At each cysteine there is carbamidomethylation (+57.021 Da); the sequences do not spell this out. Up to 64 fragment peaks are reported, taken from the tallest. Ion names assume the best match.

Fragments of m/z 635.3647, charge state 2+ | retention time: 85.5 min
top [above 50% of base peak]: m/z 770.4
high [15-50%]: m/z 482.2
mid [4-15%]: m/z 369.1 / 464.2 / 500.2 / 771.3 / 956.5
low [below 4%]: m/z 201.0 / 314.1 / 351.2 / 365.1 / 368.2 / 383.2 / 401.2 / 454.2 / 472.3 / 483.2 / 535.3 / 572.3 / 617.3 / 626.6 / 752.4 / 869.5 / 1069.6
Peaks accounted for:
770.4: y7
482.2: b5-H2O
500.2: b5
956.5: y9
771.3: y7 isotope
869.5: y8
535.3: y10++
383.2: b4-H2O
314.1: b3
472.3: a5
483.2: b5-H2O isotope
572.3: y5
401.2: b4
752.4: y7-H2O
Best match: SLISVPTPAWAK
Posterior probability: 90%
Modified residues: none | Precursor error: +1.6 ppm | Explained intensity: 85% | Residues whose order the peaks leave open: S1-L2, P6-T7, P8-K12

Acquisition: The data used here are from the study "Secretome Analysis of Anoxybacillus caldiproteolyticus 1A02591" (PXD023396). The sample was taken from Thermaerobacillus caldiproteolyticus. Recorded for this sample: strain: 1A02591; material: culture supernatant (secretome); medium: casein medium (0.3% casein, 0.2% yeast extract, artificial seawater, pH 7.5); time: 12 h growth at 55°C; extract: TCA/acetone precipitated proteins, trypsin digest; genome: JAEILW000000000. Digested with trypsin. Instrument and fragmentation method: LTQ Orbitrap Elite, CID. Fragment tolerance: 0.5 m/z.